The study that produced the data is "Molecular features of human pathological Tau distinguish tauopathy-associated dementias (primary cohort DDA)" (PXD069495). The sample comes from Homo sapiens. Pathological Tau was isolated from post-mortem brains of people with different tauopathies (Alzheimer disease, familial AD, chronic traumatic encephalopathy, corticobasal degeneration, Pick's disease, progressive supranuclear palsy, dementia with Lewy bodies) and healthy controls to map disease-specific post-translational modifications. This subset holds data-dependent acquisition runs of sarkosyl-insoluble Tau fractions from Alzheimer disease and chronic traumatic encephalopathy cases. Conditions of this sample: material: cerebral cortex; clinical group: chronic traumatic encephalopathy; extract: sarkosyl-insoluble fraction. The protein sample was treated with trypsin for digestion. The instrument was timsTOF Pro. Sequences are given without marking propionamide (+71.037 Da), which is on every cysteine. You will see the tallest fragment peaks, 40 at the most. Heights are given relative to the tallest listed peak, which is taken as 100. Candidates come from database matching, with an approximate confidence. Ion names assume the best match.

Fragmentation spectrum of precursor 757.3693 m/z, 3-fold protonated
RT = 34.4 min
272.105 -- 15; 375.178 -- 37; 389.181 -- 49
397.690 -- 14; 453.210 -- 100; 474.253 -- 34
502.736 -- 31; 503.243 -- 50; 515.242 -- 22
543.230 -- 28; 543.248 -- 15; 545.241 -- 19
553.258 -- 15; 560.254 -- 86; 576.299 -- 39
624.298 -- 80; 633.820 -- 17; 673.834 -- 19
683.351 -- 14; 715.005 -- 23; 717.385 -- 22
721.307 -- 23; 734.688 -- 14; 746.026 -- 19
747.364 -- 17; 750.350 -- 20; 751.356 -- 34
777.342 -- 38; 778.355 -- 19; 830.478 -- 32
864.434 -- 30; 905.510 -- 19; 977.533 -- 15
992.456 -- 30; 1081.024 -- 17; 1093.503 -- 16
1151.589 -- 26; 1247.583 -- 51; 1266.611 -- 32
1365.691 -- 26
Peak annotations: 272.105: internal-PC, 389.181: b6²⁺, 453.210: b7²⁺, 474.253: y4, 502.736: b8²⁺, 515.242: a4, 543.230: b4, 560.254: b9²⁺, 576.299: y9²⁺, 633.820: y10²⁺, 683.351: y11²⁺, 717.385: y6, 747.364: y12²⁺, 751.356: parent-H2O³⁺, 777.342: b6, 830.478: y7, 864.434: y14²⁺, 977.533: y8, 1151.589: y9, 1266.611: y10, 1365.691: y11
Possible sequences:
1. RDPCPHQVDCFLSRPTEK, confident
Monoisotopic mass: 2269.0732 Da; Precursor mass error: +5.7 ppm; Matched intensity: 59%; Bond coverage: 9 of 17; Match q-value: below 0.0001; Protein's organism: Homo sapiens; Measured neutral mass: 2269.086 Da; Residues the ladder does not order: R1-C4, P5-H6, S13-R14, P15-K18